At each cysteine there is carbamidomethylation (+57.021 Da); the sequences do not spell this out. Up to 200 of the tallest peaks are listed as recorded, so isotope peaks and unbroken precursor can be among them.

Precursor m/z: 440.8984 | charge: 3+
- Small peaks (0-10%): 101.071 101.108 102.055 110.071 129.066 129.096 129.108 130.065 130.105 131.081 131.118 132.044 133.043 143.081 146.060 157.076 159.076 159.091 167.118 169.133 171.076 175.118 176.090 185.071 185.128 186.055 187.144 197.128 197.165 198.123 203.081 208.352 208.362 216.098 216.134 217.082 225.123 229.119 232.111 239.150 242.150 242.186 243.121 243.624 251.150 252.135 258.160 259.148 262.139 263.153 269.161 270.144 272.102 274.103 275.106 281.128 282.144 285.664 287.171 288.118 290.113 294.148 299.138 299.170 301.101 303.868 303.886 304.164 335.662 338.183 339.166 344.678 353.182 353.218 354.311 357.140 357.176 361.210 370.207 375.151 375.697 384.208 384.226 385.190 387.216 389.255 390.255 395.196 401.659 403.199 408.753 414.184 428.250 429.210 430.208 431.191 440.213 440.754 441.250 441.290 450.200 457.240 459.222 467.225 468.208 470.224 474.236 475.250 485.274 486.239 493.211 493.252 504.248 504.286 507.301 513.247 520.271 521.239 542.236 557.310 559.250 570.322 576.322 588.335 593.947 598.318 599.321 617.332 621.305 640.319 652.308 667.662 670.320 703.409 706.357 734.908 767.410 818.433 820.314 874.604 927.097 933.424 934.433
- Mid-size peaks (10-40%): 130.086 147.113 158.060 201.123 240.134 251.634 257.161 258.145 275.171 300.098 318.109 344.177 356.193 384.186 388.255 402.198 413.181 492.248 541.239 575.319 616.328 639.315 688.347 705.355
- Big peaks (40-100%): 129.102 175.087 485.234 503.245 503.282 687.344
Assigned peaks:
mz,ion
147.113,y1 +K
275.171,y2 +Q
388.255,y3 +I
503.282,y4 +D
705.355,y5 +W(ox)
353.182,y5++
818.433,y6 +L
216.134,b2 +KS
287.171,b3 +A
402.198,b4 +D
503.245,b5 +T
616.328,b6 +L
933.424,b8 +W(ox)D
129.102,y1-H2O
130.086,y1-NH3
257.161,y2-H2O
258.145,y2-NH3
485.274,y4-H2O
687.344,y5-H2O
344.177,y5-H2O++
198.123,b2-H2O
269.161,b3-H2O
270.144,b3-NH3
384.186,b4-H2O
485.234,b5-H2O
243.121,b5-H2O++
598.318,b6-H2O
101.108,a1
475.250,a5
588.335,a6
131.081,int(SA-CO)
159.076,int(SA)
201.123,int(DI-CO)
217.082,int(DT)
229.119,int(DI)
242.150,int(IQ)
274.103,int(SAD)
288.118,int(ADT)
290.113,int(W(ox)D-CO)
318.109,int(W(ox)D)
357.176,int(DIQ)
375.151,int(SADT)
431.191,int(LW(ox)D)
559.250,int(W(ox)DIQ)
101.071,imm Q
159.091,imm W
243.624,b5-H2O++ isotope
259.148,y2-NH3 isotope
275.106,int(SAD) isotope
344.678,y5-H2O++ isotope
385.190,b4-H2O isotope
389.255,y3 isotope
390.255,y3 2nd isotope
403.199,b4 isotope
486.239,b5-H2O isotope
504.248,b5 isotope
504.286,y4 isotope
599.321,b6-H2O isotope
617.332,b6 isotope
688.347,y5-H2O isotope
706.357,y5 isotope
934.433,b8 isotope
Interpretation: KSADTLW(ox)DIQK
ID confidence: very likely
Lower-ranked matches: nothing close
Modified residues: oxidation on W7
Share of listed intensity explained: 61%
Backbone bonds with an ion: 9 of 10
Protein match: L-lactate dehydrogenase B chain (LDHB, P07195)
Position in protein: 319-329
Protein's organism: Homo sapiens
Order not shown by the fragments: K1-S2

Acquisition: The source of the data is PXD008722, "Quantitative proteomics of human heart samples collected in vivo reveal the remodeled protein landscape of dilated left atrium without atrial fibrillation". The sample is from Homo sapiens. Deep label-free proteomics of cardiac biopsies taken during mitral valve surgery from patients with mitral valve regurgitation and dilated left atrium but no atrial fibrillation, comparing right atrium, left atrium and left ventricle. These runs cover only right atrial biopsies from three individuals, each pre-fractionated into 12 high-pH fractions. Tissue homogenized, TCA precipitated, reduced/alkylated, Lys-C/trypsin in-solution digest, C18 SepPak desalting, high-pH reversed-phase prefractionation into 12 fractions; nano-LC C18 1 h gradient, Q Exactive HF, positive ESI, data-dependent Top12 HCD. Conditions of this sample: material: right atrium biopsy; clinical group: mitral valve regurgitation; fraction: 6. The proteins had been digested by trypsin. Spectra were acquired by HCD fragmentation.